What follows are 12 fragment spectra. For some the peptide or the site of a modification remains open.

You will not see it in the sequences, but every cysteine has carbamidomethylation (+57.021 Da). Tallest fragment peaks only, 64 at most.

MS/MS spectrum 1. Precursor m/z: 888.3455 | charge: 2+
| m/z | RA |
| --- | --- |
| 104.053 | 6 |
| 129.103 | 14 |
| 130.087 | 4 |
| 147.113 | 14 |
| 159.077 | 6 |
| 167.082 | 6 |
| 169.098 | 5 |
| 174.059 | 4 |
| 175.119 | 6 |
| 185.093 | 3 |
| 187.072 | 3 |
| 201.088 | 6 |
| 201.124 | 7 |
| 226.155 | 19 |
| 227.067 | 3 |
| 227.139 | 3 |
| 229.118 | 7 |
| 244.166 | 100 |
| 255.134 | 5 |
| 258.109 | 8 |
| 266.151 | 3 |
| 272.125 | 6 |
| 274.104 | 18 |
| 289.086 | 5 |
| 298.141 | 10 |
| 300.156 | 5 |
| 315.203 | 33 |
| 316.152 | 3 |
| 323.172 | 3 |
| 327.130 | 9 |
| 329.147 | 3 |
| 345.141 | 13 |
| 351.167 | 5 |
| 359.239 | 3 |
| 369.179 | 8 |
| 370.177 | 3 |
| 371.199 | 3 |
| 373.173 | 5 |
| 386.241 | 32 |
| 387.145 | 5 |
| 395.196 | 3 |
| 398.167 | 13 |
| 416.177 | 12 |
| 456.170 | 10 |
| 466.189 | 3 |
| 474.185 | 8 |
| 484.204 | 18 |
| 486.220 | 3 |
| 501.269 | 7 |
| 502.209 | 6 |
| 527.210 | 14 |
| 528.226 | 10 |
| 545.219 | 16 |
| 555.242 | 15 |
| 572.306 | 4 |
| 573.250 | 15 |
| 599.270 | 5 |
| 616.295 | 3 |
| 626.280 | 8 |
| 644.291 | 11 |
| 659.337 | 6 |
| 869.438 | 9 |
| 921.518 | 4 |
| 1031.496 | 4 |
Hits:
#1 (+42.01)-MDMSAS(+79.97)PTACQDLAR - 85%
#2 (+42.01)-MDMS(+79.97)ASPTACQDLAR - 5%
The fragments leave the site open.
Precursor error: +2.2 ppm
Taxon: Neurospora crassa
Precursor neutral mass: 1774.676 Da
Ions assigned (top candidate): 104.053 is M immonium, 175.119 is y1, 289.086 is b2, 174.059 is b1, 1031.496 is y9, 359.239 is y3

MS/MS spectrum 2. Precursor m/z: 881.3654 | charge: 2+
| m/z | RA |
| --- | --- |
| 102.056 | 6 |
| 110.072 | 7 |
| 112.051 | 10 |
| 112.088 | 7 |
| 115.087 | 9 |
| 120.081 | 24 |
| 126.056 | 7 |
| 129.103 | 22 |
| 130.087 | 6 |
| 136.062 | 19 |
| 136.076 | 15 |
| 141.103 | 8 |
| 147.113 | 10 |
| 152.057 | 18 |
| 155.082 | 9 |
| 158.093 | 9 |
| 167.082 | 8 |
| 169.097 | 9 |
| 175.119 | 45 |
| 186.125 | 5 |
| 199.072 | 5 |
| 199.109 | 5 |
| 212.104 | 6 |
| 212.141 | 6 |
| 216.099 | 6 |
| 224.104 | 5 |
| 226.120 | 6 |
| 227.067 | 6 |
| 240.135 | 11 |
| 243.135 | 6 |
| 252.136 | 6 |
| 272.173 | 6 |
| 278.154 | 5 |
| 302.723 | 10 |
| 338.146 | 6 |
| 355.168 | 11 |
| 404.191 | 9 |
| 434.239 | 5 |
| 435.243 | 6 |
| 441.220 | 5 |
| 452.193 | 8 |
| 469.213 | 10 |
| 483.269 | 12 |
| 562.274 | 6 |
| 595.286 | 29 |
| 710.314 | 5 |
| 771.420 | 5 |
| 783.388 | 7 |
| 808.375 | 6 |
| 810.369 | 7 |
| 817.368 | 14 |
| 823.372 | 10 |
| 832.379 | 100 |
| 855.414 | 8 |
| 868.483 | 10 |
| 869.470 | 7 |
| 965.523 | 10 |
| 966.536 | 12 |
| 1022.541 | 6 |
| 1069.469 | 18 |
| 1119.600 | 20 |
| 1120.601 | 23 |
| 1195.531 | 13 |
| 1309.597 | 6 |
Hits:
#1 (+42.01)-SS(+79.97)RNPTTWDQYER - 60%
#2 (+42.01)-S(+79.97)SRNPTTWDQYER - 40%
The fragments leave the site open.
Taxon: Neurospora crassa
Precursor neutral mass: 1760.716 Da
Ions assigned (top candidate): 832.379 is p-H3PO4++, 175.119 is y1, 595.286 is y4, 1069.469 is b9-H3PO4, 136.076 is Y immonium, 1195.531 is y9, 355.168 is b3-H3PO4, 469.213 is b4-H3PO4, 158.093 is y1-NH3, 112.088 is R-NH3 immonium, 1309.597 is y10, 102.056 is a1, 199.072 is b2-H3PO4, 710.314 is y5

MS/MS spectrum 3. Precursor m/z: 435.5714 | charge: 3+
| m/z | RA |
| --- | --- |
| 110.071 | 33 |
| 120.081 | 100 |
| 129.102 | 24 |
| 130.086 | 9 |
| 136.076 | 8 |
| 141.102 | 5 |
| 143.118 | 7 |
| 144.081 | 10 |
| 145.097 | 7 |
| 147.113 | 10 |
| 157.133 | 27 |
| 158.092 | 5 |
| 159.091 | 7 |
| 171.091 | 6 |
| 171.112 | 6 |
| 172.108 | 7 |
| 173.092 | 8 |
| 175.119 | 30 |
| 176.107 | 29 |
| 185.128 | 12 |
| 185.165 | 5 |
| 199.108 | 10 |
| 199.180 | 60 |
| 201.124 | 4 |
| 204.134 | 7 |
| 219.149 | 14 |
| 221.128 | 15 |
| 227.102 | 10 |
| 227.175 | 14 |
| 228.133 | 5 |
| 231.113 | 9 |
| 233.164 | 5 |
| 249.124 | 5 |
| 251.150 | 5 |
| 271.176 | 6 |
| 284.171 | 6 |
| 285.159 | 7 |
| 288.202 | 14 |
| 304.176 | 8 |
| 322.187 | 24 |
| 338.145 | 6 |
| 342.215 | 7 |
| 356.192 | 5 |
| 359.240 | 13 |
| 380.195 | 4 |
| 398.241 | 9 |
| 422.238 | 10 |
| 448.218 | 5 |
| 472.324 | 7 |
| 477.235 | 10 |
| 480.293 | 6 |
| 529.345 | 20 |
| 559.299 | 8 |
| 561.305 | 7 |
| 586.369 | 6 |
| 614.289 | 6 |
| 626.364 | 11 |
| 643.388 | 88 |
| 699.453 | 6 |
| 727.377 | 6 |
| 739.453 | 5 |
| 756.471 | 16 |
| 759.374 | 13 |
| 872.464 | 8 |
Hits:
#1 FTAILAEHFAGK - 99%
Precursor error: -0.1 ppm
Taxon: Neurospora crassa
Precursor neutral mass: 1303.692 Da
Ions assigned: 120.081 is F immonium, 110.071 is H immonium, 129.102 is y1-H2O, 221.128 is a2, 759.374 is y7, 147.113 is y1, 422.238 is y4, 130.086 is y1-NH3, 231.113 is b2-H2O, 872.464 is y8, 559.299 is y5, 204.134 is y2, 338.145 is internal AEH, 249.124 is b2, 380.195 is y7++

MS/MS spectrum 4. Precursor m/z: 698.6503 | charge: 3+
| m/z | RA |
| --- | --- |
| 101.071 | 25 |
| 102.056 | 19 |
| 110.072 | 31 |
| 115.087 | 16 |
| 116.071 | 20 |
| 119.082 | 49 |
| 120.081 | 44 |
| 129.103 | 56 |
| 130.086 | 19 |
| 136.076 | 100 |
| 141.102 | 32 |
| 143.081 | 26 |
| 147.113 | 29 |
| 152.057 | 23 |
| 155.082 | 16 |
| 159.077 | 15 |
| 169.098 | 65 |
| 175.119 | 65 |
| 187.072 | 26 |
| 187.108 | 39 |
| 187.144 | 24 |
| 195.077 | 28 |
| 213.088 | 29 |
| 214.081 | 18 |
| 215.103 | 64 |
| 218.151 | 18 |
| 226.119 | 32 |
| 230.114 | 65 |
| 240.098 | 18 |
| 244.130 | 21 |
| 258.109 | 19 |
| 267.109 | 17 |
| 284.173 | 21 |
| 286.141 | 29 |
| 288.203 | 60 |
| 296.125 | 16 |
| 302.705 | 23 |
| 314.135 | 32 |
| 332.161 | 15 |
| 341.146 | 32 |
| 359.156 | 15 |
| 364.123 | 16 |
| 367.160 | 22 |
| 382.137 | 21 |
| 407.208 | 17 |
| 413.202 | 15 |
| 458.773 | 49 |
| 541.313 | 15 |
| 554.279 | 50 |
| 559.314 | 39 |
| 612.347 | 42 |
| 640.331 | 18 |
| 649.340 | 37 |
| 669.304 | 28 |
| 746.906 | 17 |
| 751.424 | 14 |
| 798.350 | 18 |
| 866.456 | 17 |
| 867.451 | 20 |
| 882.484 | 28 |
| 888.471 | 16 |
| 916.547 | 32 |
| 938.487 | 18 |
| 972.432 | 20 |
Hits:
#1 TQIKDSDS(+79.97)DPDTVASGLHK - 40%
#2 TQIKDS(+79.97)DSDPDTVASGLHK - 30%
#3 TQIKDSDSDPDT(+79.97)VASGLHK - 20%
The fragments leave the site open.
Taxon: Neurospora crassa
Precursor neutral mass: 2092.929 Da
Ions assigned (top candidate): 230.114 is b2, 129.103 is y1-H2O, 612.347 is y6, 110.072 is H immonium, 213.088 is b2-NH3, 147.113 is y1, 101.071 is Q immonium, 284.173 is y2, 972.432 is b9-H3PO4, 130.086 is y1-NH3, 541.313 is y5

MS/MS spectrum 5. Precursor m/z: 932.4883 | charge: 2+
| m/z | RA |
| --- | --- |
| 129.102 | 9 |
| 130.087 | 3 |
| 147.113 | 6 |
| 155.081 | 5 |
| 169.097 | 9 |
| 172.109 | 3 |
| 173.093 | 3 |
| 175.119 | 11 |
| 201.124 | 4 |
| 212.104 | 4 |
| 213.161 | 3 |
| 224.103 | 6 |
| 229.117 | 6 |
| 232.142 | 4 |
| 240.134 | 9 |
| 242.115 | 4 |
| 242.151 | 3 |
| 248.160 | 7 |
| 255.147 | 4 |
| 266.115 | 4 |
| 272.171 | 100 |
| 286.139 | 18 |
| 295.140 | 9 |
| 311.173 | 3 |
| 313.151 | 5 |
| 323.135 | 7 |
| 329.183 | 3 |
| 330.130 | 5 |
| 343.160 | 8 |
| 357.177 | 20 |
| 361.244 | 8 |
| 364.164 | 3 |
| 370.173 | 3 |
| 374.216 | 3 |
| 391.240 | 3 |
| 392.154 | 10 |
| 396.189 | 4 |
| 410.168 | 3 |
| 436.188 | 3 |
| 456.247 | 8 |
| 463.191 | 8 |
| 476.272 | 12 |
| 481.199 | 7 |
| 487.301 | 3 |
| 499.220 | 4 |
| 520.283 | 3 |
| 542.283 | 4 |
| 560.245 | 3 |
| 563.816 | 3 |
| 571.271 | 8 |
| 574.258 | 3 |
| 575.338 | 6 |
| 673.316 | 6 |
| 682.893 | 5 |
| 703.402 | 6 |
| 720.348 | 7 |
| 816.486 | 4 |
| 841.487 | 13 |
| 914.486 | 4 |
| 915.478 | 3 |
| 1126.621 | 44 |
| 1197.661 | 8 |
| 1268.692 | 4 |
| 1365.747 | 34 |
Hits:
#1 EGPGSAPAAPSTPASVIAQR - 90%
Precursor error: +7.2 ppm
Taxon: Neurospora crassa
Precursor neutral mass: 1862.962 Da
Ions assigned: 1126.621 is y11, 1365.747 is y14, 357.177 is internal APST, 286.139 is internal PST, 841.487 is y8, 175.119 is y1, 240.134 is internal APA, 1197.661 is y12, 481.199 is b6-H2O, 323.135 is b4-H2O, 224.103 is internal PGS-H2O, 313.151 is internal PGSA, 266.115 is b3-H2O, 242.115 is internal PGS, 1268.692 is y13, 212.104 is internal GPG, 499.220 is b6, 563.816 is y11++, 311.173 is internal APAA, 374.216 is y3, 410.168 is b5-H2O, 487.301 is y4

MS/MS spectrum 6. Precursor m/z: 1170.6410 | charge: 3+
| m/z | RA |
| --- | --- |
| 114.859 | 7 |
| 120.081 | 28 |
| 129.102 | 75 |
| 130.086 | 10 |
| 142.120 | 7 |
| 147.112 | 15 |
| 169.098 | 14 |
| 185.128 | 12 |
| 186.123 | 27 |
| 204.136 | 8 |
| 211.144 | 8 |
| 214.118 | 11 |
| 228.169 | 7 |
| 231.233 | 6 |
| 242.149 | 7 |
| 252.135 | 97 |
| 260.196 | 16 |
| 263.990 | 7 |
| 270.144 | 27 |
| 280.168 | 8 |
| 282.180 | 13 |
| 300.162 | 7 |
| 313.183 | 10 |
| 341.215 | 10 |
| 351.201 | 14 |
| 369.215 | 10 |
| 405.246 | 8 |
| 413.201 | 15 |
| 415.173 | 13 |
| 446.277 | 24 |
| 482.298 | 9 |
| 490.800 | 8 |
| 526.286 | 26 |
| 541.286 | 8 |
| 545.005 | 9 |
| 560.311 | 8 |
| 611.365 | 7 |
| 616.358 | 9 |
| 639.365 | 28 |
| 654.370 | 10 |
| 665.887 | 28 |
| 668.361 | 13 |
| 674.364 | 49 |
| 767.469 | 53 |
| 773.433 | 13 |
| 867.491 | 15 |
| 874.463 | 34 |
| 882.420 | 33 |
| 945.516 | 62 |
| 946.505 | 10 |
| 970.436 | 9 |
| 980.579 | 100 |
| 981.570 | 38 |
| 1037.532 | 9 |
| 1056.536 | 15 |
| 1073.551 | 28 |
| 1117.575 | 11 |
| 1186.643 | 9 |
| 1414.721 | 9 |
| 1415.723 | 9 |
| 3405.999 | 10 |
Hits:
#1 NVKPSIDLLPATVLADSTFLNNLQATVNNWIK - 90%
Precursor error: +2.3 ppm
Taxon: Neurospora crassa
Precursor neutral mass: 3508.901 Da
Ions assigned: 980.579 is b9, 252.135 is internal PAT-H2O, 129.102 is y1-H2O, 945.516 is y8, 674.364 is y5, 874.463 is y7, 665.887 is b13-H2O++, 120.081 is F immonium, 639.365 is internal PSIDLL, 186.123 is a2, 270.144 is internal PAT, 526.286 is internal PSIDL, 446.277 is y3, 260.196 is y2, 867.491 is b8, 147.112 is y1, 413.201 is internal PSID, 1056.536 is y9-NH3, 169.098 is internal PA, 415.173 is internal NNW, 773.433 is y6, 282.180 is internal LPA, 185.128 is internal LA, 214.118 is b2, 130.086 is y1-NH3, 369.215 is internal PATV, 1415.723 is y12 isotope, 1414.721 is y12, 482.298 is internal PATVL, 1186.643 is y10, 616.358 is b12-H2O++, 211.144 is internal LP, 560.311 is y4, 490.800 is b9++, 242.149 is internal LQ, 228.169 is internal VK

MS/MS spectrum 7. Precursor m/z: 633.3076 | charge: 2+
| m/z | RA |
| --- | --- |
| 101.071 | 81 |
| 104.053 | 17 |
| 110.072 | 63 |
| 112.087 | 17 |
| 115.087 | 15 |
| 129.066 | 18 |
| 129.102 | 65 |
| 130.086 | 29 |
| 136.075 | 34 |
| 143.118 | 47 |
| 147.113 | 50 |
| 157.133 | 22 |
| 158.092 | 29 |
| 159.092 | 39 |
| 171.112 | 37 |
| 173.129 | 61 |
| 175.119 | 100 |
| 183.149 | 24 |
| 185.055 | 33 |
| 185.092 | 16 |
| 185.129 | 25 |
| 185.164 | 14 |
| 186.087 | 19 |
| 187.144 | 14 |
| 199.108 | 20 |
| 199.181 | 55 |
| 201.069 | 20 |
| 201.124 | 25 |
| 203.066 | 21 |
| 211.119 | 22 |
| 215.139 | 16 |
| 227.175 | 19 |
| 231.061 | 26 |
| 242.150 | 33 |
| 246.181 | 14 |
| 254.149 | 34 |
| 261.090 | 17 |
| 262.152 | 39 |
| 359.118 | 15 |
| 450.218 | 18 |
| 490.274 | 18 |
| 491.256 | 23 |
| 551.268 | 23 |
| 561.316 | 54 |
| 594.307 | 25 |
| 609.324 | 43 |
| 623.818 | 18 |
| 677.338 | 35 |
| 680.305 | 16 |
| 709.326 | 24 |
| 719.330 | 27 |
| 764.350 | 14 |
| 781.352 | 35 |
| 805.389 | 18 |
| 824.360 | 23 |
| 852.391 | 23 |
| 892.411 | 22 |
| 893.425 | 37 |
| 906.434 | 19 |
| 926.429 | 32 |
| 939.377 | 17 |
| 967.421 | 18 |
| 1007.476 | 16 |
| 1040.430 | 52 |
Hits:
#1 LGQWTETTSDK - 99%
Precursor error: +5.6 ppm
Taxon: Neurospora crassa
Precursor neutral mass: 1264.601 Da
Ions assigned: 101.071 is Q immonium, 129.102 is y1-H2O, 147.113 is y1, 143.118 is a2, 159.092 is W immonium, 171.112 is b2, 781.352 is y7, 130.086 is y1-NH3, 551.268 is y5, 967.421 is y8, 450.218 is y4, 680.305 is y6

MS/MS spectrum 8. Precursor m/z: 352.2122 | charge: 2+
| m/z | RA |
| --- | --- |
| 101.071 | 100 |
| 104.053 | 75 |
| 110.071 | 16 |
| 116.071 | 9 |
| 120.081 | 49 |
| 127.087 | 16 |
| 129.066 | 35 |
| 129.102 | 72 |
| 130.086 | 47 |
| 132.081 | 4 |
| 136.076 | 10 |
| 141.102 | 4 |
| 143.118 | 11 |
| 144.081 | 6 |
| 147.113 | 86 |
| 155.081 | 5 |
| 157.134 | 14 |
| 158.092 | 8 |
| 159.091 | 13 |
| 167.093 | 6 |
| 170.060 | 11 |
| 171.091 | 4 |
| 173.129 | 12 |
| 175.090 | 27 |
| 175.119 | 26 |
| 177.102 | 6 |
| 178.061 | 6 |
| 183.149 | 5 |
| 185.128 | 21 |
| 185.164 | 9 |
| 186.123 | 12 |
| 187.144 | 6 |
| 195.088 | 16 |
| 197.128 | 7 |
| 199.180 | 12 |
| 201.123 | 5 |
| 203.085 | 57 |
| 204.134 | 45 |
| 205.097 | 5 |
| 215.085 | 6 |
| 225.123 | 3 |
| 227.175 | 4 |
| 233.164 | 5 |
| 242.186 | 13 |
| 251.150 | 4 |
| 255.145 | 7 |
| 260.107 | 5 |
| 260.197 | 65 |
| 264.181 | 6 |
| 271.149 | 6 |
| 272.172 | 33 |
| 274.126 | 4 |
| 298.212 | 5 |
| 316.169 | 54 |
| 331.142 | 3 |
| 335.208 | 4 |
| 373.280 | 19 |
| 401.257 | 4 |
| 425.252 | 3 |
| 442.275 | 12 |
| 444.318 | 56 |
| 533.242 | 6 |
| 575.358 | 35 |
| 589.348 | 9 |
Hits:
#1 GAMALLK - 99%
Precursor error: +0.0 ppm
Taxon: Neurospora crassa
Precursor neutral mass: 702.410 Da
Ions assigned: 101.071 is a2, 147.113 is y1, 104.053 is M immonium, 129.102 is y1-H2O, 260.197 is y2, 203.085 is internal AM, 444.318 is y4, 316.169 is internal MAL, 130.086 is y1-NH3, 575.358 is y5, 129.066 is b2, 175.090 is internal AM-CO, 185.128 is internal AL, 373.280 is y3, 157.134 is internal AL-CO, 242.186 is y2-H2O, 199.180 is internal LL-CO, 298.212 is internal ALL, 260.107 is b3, 227.175 is internal LL, 331.142 is b4

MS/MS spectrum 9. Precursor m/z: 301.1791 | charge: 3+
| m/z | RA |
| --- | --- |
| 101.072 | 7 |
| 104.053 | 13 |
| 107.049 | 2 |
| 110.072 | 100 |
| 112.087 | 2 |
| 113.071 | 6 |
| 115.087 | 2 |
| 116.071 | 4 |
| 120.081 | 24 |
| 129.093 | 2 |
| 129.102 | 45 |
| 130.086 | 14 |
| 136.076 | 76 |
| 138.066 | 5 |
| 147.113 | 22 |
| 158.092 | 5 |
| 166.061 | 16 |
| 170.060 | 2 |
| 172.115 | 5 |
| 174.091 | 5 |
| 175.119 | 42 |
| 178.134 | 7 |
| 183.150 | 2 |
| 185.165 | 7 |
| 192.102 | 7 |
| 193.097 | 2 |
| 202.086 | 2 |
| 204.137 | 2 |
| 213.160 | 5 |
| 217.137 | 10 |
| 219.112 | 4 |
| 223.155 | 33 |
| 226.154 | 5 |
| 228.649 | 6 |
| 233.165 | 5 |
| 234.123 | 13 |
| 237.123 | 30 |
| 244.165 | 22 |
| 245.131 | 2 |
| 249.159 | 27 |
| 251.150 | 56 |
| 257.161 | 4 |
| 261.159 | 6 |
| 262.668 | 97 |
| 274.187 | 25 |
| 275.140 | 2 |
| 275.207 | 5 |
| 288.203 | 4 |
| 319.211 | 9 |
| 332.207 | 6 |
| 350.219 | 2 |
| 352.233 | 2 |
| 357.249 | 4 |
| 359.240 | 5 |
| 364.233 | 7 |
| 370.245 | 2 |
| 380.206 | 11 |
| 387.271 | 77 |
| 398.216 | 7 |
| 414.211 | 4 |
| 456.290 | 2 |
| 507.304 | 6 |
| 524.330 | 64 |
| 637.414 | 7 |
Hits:
#1 TYIHLVR - 99%
Precursor error: -3.0 ppm
Taxon: Neurospora crassa
Precursor neutral mass: 900.515 Da
Ions assigned: 110.072 is H immonium, 262.668 is y4++, 387.271 is y3, 136.076 is Y immonium, 524.330 is y4, 251.150 is internal IH, 175.119 is y1, 223.155 is internal IH-CO, 237.123 is a2, 274.187 is y2, 319.211 is y5++, 364.233 is internal IHL, 637.414 is y5, 185.165 is internal LV-CO, 507.304 is y4-NH3, 158.092 is y1-NH3, 213.160 is internal LV, 414.211 is internal YIH, 257.161 is y2-NH3, 350.219 is internal HLV, 112.087 is R-NH3 immonium, 370.245 is y3-NH3

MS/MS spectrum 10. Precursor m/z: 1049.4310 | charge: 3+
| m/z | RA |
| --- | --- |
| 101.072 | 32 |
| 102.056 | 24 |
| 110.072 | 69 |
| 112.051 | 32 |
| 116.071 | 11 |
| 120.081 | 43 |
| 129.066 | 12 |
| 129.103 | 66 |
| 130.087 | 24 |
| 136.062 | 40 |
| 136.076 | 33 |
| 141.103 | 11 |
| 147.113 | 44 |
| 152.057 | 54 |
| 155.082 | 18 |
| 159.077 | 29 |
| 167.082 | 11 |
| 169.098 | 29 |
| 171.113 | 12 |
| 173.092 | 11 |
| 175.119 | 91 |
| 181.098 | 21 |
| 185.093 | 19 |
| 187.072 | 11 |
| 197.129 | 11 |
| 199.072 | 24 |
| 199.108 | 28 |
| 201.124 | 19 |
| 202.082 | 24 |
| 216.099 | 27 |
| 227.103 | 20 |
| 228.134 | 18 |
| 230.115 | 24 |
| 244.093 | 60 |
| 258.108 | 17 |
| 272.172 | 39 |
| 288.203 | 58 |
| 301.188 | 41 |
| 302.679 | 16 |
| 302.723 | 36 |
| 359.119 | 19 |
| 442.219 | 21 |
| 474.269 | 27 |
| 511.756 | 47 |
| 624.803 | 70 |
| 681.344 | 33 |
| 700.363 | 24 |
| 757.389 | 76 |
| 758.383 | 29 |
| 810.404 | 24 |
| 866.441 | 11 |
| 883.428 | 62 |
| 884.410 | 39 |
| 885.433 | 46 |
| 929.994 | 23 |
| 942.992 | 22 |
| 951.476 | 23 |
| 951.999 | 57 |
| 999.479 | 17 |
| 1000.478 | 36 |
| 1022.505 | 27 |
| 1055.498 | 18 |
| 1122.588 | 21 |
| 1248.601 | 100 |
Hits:
#1 NEDQEGS(+79.97)VHS(+79.97)AEDVQLPEHQGPEGEIR - 90%
Precursor error: +1.5 ppm
Taxon: Neurospora crassa
Precursor neutral mass: 3145.271 Da
Ions assigned: 1248.601 is y11, 175.119 is y1, 757.389 is y7, 624.803 is y11++, 110.072 is H immonium, 244.093 is b2, 288.203 is y2, 511.756 is y9++, 885.433 is y8, 681.344 is y12++, 101.072 is Q immonium, 216.099 is a2, 474.269 is y4, 1022.505 is y9, 700.363 is y6, 102.056 is E immonium, 359.119 is b3, 1055.498 is y19-H3PO4++

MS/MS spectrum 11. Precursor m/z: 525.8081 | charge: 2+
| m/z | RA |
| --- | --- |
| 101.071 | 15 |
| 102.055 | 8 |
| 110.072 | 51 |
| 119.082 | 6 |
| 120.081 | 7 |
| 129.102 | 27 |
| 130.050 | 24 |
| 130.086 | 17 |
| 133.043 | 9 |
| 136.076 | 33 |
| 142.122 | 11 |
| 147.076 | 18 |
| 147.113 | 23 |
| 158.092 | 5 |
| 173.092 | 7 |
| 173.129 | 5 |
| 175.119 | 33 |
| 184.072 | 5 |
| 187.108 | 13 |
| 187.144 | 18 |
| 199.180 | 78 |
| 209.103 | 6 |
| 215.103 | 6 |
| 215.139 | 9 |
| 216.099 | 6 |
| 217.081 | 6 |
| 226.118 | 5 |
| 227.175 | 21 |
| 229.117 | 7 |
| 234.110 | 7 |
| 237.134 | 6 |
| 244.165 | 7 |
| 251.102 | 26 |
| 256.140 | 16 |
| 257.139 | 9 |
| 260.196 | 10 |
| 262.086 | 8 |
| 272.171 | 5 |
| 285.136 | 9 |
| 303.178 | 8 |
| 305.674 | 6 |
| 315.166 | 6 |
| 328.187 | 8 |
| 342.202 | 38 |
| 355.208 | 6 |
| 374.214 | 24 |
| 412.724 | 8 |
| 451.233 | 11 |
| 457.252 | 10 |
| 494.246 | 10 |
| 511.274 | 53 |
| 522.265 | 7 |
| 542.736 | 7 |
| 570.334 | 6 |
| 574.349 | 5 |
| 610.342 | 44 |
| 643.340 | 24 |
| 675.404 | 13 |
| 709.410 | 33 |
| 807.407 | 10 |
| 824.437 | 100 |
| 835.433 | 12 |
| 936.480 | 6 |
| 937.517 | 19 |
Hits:
#1 IIDVVHAQR - 99%
Precursor error: +3.3 ppm
Taxon: Neurospora crassa
Precursor neutral mass: 1049.602 Da
Ions assigned: 824.437 is y7, 199.180 is a2, 511.274 is y4, 110.072 is H immonium, 610.342 is y5, 342.202 is b3, 709.410 is y6, 175.119 is y1, 374.214 is y3, 227.175 is b2, 937.517 is y8, 256.140 is y4++, 101.071 is Q immonium, 187.108 is internal DV-CO, 451.233 is internal DVVH, 494.246 is y4-NH3, 807.407 is y7-NH3, 303.178 is y2, 328.187 is internal IDV, 412.724 is y7++, 229.117 is internal ID, 305.674 is y5++, 209.103 is internal HA, 215.103 is internal DV, 237.134 is internal VH, 355.208 is y6++, 158.092 is y1-NH3

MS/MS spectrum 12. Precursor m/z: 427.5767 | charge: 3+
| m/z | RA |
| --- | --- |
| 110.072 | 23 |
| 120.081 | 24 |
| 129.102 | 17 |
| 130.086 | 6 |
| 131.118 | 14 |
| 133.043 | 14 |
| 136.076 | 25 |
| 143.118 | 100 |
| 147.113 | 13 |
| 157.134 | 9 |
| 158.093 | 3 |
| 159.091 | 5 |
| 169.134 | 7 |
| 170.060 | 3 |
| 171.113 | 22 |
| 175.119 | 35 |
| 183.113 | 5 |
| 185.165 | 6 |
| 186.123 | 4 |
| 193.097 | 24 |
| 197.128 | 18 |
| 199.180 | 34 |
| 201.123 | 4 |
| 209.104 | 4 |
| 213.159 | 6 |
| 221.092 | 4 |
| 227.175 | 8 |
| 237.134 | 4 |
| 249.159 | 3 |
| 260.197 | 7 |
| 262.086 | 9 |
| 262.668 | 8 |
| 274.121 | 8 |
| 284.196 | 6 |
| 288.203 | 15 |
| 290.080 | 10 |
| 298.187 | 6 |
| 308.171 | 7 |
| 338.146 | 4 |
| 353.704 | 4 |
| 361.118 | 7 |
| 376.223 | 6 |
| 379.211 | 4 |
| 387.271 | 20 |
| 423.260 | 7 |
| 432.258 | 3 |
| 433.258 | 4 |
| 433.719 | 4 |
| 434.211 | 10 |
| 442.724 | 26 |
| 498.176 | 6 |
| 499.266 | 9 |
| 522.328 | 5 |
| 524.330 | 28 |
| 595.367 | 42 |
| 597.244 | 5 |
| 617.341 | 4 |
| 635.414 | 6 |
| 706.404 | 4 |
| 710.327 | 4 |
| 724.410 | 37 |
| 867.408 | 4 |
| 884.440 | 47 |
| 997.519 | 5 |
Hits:
#1 GLLLCEAHVLR - 99%
Precursor error: +0.9 ppm
Taxon: Neurospora crassa
Precursor neutral mass: 1279.708 Da
Ions assigned: 143.118 is a2, 884.440 is y7, 595.367 is y5, 724.410 is y6, 175.119 is y1, 199.180 is internal LL-CO, 524.330 is y4, 442.724 is y7++, 110.072 is H immonium, 171.113 is b2, 387.271 is y3, 288.203 is y2, 133.043 is C(cam) immonium, 290.080 is internal CE, 434.211 is y7-NH3++, 499.266 is y8++, 262.086 is internal CE-CO, 227.175 is internal LL, 274.121 is internal LC, 262.668 is y4++, 308.171 is internal AHV, 361.118 is internal CEA, 298.187 is y5++, 185.165 is internal VL-CO, 498.176 is internal CEAH, 284.196 is b3, 213.159 is internal VL, 997.519 is y8, 433.719 is y7-H2O++, 237.134 is internal HV, 353.704 is y6-H2O++, 209.104 is internal AH, 867.408 is y7-NH3, 338.146 is internal EAH, 706.404 is y6-H2O, 158.093 is y1-NH3

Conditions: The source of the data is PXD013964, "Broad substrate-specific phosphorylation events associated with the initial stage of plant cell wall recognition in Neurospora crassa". Derived from Neurospora crassa. Cleavage enzyme: trypsin. Analysis was carried out on Q Exactive.